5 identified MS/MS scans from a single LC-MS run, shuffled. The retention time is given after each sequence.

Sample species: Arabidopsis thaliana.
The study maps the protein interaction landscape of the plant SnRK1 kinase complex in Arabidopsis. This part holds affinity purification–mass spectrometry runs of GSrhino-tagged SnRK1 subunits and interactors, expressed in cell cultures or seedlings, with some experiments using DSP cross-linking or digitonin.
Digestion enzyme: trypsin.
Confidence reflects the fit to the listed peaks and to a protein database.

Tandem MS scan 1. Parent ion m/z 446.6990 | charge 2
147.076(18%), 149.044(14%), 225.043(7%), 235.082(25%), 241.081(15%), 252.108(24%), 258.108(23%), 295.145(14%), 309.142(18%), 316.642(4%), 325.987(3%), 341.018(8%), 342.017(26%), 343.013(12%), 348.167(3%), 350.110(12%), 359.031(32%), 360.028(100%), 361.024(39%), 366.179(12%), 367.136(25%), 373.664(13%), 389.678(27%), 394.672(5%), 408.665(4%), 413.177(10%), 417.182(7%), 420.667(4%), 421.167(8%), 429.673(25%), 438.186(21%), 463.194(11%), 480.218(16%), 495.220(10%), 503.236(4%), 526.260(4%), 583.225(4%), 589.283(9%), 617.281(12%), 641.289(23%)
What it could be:
1. NHDLHEQ	high
Ions assigned:
147.076(18%) (y1), 149.044(14%) (none), 225.043(7%) (none), 235.082(25%) (b2-NH3), 241.081(15%) (none), 252.108(24%) (b2), 258.108(23%) (y2-H2O), 295.145(14%) (none), 309.142(18%) (b5++), 316.642(4%) (none), 325.987(3%) (none), 341.018(8%) (none), 342.017(26%) (none), 343.013(12%) (none), 348.167(3%) (none), 350.110(12%) (b3-NH3), 359.031(32%) (none), 360.028(100%) (none), 361.024(39%) (none), 366.179(12%) (int HDL), 367.136(25%) (b3), 373.664(13%) (b6++), 389.678(27%) (y6++), 394.672(5%) (none), 408.665(4%) (none), 413.177(10%) (y3), 417.182(7%) (none), 420.667(4%) (none), 421.167(8%) (none), 429.673(25%) (none), 438.186(21%) (precursor-NH3++), 463.194(11%) (b4-NH3), 480.218(16%) (b4), 495.220(10%) (int DLHE), 503.236(4%) (int HDLH), 526.260(4%) (y4), 583.225(4%) (none), 589.283(9%) (a5), 617.281(12%) (b5), 641.289(23%) (y5)
Eluted at 19.6 min

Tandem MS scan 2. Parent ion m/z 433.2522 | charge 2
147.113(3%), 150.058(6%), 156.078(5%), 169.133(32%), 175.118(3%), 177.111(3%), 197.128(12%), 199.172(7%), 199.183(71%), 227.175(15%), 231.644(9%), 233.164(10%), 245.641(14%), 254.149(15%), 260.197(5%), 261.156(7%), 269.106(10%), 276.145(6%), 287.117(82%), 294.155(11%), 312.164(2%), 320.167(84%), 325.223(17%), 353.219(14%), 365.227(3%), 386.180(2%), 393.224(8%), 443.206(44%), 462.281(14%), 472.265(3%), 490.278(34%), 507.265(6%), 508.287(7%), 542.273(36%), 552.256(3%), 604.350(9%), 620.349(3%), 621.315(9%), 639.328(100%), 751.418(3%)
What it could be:
1. ILPVGVHM	high
Ions assigned:
147.113(3%) (none), 150.058(6%) (y1), 156.078(5%) (none), 169.133(32%) (int PV-CO), 175.118(3%) (none), 177.111(3%) (none), 197.128(12%) (int PV), 199.172(7%) (none), 199.183(71%) (a2), 227.175(15%) (b2), 231.644(9%) (none), 233.164(10%) (none), 245.641(14%) (none), 254.149(15%) (int PVG), 260.197(5%) (none), 261.156(7%) (none), 269.106(10%) (y2-H2O), 276.145(6%) (none), 287.117(82%) (y2), 294.155(11%) (int GVH), 312.164(2%) (none), 320.167(84%) (y6++), 325.223(17%) (none), 353.219(14%) (int PVGV), 365.227(3%) (none), 386.180(2%) (none), 393.224(8%) (int VGVH), 443.206(44%) (y4), 462.281(14%) (none), 472.265(3%) (none), 490.278(34%) (int PVGVH), 507.265(6%) (none), 508.287(7%) (none), 542.273(36%) (y5), 552.256(3%) (none), 604.350(9%) (none), 620.349(3%) (none), 621.315(9%) (none), 639.328(100%) (y6), 751.418(3%) (none)
Eluted at 31.1 min

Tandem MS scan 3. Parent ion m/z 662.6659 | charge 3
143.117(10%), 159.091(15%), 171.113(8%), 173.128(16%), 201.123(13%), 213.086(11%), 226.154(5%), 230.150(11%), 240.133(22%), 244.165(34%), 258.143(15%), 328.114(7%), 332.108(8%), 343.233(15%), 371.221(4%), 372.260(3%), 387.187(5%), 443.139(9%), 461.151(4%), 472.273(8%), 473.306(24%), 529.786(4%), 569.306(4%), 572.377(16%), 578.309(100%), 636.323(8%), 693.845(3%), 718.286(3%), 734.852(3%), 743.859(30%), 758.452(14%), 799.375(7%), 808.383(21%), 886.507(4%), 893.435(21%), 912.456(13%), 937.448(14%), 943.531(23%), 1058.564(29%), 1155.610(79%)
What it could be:
1. LSGLETDDPN[Deamidated]GGAWVTKPK	high
Ions assigned:
143.117(10%) (int GL-CO), 159.091(15%) (imm W), 171.113(8%) (int GL), 173.128(16%) (a2), 201.123(13%) (b2), 213.086(11%) (int DP), 226.154(5%) (y2-H2O), 230.150(11%) (a3), 240.133(22%) (b3-H2O), 244.165(34%) (y2), 258.143(15%) (b3), 328.114(7%) (int DDP), 332.108(8%) (int TDD), 343.233(15%) (none), 371.221(4%) (y6-NH3++), 372.260(3%) (y3), 387.187(5%) (int SGLE), 443.139(9%) (int DDPN[Deamidated]), 461.151(4%) (int ETDD), 472.273(8%) (y9++), 473.306(24%) (y4), 529.786(4%) (y10++), 569.306(4%) (y11-H2O++), 572.377(16%) (y5), 578.309(100%) (y11++), 636.323(8%) (none), 693.845(3%) (none), 718.286(3%) (none), 734.852(3%) (y14-H2O++), 743.859(30%) (y14++), 758.452(14%) (y6), 799.375(7%) (y15-H2O++), 808.383(21%) (y15++), 886.507(4%) (y8), 893.435(21%) (y17++), 912.456(13%) (none), 937.448(14%) (none), 943.531(23%) (y9), 1058.564(29%) (y10), 1155.610(79%) (y11)
Eluted at 29.0 min

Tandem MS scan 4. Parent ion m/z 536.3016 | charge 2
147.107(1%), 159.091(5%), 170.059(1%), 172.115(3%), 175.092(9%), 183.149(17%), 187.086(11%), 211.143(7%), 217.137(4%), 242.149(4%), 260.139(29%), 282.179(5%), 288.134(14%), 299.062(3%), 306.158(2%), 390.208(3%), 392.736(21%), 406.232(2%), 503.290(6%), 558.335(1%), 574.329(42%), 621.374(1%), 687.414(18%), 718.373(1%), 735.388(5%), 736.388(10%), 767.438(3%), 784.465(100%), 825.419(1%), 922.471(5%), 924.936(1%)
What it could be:
1. TWPIALQSR	high
Ions assigned:
147.107(1%) (none), 159.091(5%) (imm W), 170.059(1%) (none), 172.115(3%) (none), 175.092(9%) (none), 183.149(17%) (int PI-CO), 187.086(11%) (none), 211.143(7%) (int PI), 217.137(4%) (none), 242.149(4%) (int LQ), 260.139(29%) (a2), 282.179(5%) (int PIA), 288.134(14%) (b2), 299.062(3%) (none), 306.158(2%) (none), 390.208(3%) (y3), 392.736(21%) (y7++), 406.232(2%) (none), 503.290(6%) (y4), 558.335(1%) (none), 574.329(42%) (y5), 621.374(1%) (none), 687.414(18%) (y6), 718.373(1%) (none), 735.388(5%) (none), 736.388(10%) (none), 767.438(3%) (y7-NH3), 784.465(100%) (y7), 825.419(1%) (none), 922.471(5%) (none), 924.936(1%) (none)
Eluted at 31.7 min

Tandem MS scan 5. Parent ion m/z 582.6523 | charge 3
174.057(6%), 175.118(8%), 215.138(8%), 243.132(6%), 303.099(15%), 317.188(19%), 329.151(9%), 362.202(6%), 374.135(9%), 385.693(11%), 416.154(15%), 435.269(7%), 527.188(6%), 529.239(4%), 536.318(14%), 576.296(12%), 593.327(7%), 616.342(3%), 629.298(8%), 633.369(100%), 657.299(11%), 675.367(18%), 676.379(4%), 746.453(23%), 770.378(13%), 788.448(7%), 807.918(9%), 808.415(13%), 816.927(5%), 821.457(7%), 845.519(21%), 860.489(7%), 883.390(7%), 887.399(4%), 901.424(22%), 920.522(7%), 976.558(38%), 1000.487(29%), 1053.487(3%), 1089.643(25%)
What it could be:
1. IQDYHLMVLPTFLR	high
Ions assigned:
174.057(6%) (none), 175.118(8%) (y1), 215.138(8%) (none), 243.132(6%) (none), 303.099(15%) (none), 317.188(19%) (y5++), 329.151(9%) (b5++), 362.202(6%) (none), 374.135(9%) (none), 385.693(11%) (b6++), 416.154(15%) (int DYH), 435.269(7%) (y3), 527.188(6%) (none), 529.239(4%) (int DYHL), 536.318(14%) (y4), 576.296(12%) (none), 593.327(7%) (none), 616.342(3%) (y5-NH3), 629.298(8%) (a5), 633.369(100%) (y5), 657.299(11%) (b5), 675.367(18%) (none), 676.379(4%) (none), 746.453(23%) (y6), 770.378(13%) (b6), 788.448(7%) (none), 807.918(9%) (y13-H2O++), 808.415(13%) (y13-NH3++), 816.927(5%) (y13++), 821.457(7%) (none), 845.519(21%) (y7), 860.489(7%) (none), 883.390(7%) (none), 887.399(4%) (none), 901.424(22%) (b7), 920.522(7%) (none), 976.558(38%) (y8), 1000.487(29%) (b8), 1053.487(3%) (none), 1089.643(25%) (y9)
Eluted at 34.8 min